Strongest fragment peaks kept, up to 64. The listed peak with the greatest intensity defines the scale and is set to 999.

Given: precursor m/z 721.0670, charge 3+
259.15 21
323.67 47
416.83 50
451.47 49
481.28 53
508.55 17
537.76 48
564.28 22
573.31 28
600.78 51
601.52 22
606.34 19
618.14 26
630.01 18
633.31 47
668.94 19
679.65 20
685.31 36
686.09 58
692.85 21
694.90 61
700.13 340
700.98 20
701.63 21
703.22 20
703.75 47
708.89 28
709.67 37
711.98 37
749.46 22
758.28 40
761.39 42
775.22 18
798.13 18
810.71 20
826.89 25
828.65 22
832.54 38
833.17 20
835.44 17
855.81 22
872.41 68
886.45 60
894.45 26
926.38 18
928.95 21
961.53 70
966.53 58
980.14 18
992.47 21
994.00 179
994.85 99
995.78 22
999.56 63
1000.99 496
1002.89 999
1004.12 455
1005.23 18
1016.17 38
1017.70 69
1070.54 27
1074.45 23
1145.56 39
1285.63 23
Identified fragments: 994.00 b16++; 961.53 b7; 872.41 y16++; 886.45 y7-NH3; 600.78 y10++; 537.76 b8++; 633.31 b4; 323.67 y5++; 761.39 b5; 1145.56 b9; 832.54 b6; 573.31 b9++; 1074.45 b8
Candidates, best first: {"[+304.2071]-LSGAQAELALQEESVRR": "99%"}
Modified residues: a TMTpro tag on the N-terminus
Backbone bonds with an ion: 9 of 16
Protein: Rootletin (Crocc, Q8CJ40)
Protein positions: 1567-1583
Residues the ladder does not order: S2-A4, L10-E12, E13-R16

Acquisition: The biological source of the sample is Mus musculus. Conditions of this sample: material: retina; mixed conditions: nine mouse strains at 4, 12 and 18 months, both sexes, plus pooled carrier channel. Proteolysis: trypsin. Spectra from Orbitrap Eclipse, fragmentation method CID. Fragment masses are of low resolution, good to about 0.5 m/z.